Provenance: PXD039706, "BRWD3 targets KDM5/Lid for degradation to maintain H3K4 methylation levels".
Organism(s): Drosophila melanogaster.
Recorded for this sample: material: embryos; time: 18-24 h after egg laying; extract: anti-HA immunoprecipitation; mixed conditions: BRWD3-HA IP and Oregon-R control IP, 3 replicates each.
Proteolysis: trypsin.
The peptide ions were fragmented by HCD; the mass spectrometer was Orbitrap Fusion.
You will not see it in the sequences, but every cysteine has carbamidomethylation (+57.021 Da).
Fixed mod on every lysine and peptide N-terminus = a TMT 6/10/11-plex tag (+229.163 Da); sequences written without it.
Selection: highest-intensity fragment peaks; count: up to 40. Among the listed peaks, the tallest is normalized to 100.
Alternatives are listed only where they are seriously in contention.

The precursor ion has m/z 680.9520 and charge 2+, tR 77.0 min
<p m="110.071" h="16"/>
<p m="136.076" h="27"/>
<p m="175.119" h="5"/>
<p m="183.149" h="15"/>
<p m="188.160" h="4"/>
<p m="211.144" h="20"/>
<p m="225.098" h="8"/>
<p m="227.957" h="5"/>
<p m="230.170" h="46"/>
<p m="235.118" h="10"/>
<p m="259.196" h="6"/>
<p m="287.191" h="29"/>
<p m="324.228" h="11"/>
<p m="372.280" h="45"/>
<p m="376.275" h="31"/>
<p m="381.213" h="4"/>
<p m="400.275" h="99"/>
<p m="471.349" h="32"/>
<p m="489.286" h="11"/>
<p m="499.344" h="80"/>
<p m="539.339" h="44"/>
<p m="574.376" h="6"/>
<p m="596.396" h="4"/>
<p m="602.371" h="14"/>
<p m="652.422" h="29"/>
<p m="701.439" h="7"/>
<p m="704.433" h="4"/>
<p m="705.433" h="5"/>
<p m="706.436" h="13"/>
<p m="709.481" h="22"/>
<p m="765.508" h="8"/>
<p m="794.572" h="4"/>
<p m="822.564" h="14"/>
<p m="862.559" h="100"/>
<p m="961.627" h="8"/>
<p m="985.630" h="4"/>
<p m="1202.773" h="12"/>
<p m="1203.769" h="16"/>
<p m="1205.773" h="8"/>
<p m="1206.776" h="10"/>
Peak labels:
  376.275 y1
  539.339 y2
  652.422 y3
  765.508 y4
  862.559 y5
  961.627 y6
  287.191 b1
  400.275 b2
  499.344 b3
  596.396 b4
  709.481 b5
  822.564 b6
  985.630 b7
  259.196 a1
  372.280 a2
  471.349 a3
  794.572 a6
  183.149 int(PL-CO)
  211.144 int(PL)
  324.228 int(PLI)
  136.076 immonium Y
  230.170 cleaved tag
Proposed sequence: GLVPLIYK, probability 0.99
Modifications: only the fixed ones; Mass error: -0.1 ppm; Explained intensity: 81%; Bond coverage: 7 of 7; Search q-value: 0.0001; Protein's organism: Drosophila melanogaster; Observed mass: 1359.889 Da; Order taken from the database: none